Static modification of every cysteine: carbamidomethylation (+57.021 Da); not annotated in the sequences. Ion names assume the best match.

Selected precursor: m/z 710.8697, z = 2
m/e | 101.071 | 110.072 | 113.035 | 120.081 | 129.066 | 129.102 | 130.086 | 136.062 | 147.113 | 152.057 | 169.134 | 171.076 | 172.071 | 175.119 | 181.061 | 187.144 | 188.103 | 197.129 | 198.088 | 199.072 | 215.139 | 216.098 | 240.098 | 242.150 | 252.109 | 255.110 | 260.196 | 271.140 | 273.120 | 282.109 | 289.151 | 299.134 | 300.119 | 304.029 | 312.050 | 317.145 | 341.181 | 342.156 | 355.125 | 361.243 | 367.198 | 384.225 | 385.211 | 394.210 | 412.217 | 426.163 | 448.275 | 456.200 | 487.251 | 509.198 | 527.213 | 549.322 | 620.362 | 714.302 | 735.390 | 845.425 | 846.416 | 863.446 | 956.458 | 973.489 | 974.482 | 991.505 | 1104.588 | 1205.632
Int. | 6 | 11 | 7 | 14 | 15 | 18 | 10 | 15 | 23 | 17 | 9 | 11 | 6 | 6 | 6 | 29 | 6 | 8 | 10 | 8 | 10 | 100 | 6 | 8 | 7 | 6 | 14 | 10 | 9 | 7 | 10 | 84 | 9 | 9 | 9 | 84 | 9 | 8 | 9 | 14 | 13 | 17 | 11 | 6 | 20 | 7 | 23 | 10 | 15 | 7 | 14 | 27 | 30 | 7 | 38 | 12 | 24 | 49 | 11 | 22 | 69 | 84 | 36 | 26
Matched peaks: 147.113 (y1+), 260.196 (y2+), 361.243 (y3+), 448.275 (y4+), 549.322 (y5+), 620.362 (y6+), 735.390 (y7+), 863.446 (y8+), 991.505 (y9+), 1104.588 (y10+), 1205.632 (y11+), 216.098 (b2+), 317.145 (b3+), 129.102 (y1-H2O+), 130.086 (y1-NH3+), 846.416 (y8-NH3+), 973.489 (y9-H2O+), 974.482 (y9-NH3+), 487.251 (y9-H2O++), 198.088 (b2-H2O+), 199.072 (b2-NH3+), 299.134 (b3-H2O+), 300.119 (b3-NH3+), 412.217 (b4-H2O+), 188.103 (a2+), 289.151 (a3+), 187.144 (internal TI-CO), 197.129 (internal TI-H2O), 215.139 (internal TI), 242.150 (internal IQ), 101.071 (imm Q)
Rank 1: TNTIQQN(deam)ATSTLK 99%
PTMs: deamidation on N7; Elemental formula: C58H101N17O24; Intensity explained: 74%; Protein's organism: Helicobacter cinaedi; Observed mass: 1419.725 Da; Stretches of unproven order: T1-N2

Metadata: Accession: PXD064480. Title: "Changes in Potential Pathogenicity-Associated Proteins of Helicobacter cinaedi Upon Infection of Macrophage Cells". Species of origin: Helicobacter cinaedi CCUG 18818 = ATCC BAA-847. Sample conditions: strain: ATCC BAA-847. Enzyme: trypsin. The mass spectrometer was Q Exactive HF.